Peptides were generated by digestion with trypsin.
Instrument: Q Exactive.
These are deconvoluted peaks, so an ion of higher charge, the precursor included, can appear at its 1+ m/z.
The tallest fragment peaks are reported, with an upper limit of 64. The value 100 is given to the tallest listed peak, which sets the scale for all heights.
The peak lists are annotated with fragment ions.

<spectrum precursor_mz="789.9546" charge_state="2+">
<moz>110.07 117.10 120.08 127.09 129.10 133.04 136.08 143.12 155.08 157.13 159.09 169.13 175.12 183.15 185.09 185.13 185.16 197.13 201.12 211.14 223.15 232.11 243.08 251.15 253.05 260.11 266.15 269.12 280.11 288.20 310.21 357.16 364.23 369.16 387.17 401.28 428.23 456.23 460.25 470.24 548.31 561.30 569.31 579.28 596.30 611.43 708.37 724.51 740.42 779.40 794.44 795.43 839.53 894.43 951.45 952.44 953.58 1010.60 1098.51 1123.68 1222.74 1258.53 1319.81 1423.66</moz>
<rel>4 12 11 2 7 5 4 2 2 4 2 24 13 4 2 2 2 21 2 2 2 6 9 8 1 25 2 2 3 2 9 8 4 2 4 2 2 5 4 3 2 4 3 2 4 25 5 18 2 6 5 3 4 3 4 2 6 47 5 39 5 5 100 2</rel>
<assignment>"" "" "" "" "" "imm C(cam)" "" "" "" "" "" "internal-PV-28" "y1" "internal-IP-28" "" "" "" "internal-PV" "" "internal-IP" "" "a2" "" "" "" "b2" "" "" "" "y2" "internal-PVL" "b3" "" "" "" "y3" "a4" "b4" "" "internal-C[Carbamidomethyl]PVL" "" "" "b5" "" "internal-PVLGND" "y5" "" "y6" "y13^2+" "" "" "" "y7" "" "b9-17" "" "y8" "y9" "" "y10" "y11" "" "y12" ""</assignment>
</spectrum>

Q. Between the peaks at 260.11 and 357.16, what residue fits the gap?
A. That is a gap of 97.05, so it matches proline (P) (residue mass 97.05).

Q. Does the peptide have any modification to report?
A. Yes - carbamidomethylation on C2.

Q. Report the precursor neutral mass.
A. Take the m/z, subtract 1.00728, multiply what remains by 2, and you get 1577.895 Da.

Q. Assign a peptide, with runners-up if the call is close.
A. VC[Carbamidomethyl]PVLGNDIPILLR
Chance of being right: 0.99

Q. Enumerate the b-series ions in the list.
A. b2, b3, b4 and b5.